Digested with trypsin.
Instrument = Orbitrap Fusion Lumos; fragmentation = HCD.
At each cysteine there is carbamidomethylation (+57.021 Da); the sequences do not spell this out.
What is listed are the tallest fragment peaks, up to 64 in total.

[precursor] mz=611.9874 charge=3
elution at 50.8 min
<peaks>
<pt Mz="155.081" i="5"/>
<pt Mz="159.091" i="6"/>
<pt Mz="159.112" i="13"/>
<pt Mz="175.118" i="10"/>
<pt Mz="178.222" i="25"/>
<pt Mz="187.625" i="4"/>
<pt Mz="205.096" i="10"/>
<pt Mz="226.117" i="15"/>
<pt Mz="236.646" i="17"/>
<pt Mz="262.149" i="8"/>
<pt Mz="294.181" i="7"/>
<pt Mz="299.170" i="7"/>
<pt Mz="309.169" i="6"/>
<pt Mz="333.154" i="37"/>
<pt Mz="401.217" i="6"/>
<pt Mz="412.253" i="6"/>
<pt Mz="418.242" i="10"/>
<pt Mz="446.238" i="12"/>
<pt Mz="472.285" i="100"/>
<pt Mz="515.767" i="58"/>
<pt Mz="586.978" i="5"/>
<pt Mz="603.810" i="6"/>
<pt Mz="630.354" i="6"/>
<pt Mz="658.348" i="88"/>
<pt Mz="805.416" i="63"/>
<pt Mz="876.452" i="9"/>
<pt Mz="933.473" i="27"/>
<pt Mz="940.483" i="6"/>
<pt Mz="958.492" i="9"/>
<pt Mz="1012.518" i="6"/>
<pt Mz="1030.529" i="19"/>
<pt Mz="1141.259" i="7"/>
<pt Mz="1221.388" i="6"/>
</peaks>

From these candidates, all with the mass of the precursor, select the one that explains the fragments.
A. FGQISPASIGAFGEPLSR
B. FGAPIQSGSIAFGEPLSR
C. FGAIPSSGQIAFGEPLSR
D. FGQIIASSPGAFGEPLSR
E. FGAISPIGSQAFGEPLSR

Answer: D (FGQIIASSPGAFGEPLSR).

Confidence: very high, 99%
Peak assignments:
155.08	internal-PG
175.12	y1
205.10	b2
226.12	internal-PGA
236.65	y4++
262.15	y2
299.17	internal-GQI
333.15	b3
412.25	internal-GQII
418.24	a4
446.24	b4
472.29	y4
515.77	y10++
630.35	b6
658.35	y6
805.42	y7
876.45	y8
933.47	y9
940.48	b10-H2O
958.49	b10
1030.53	y10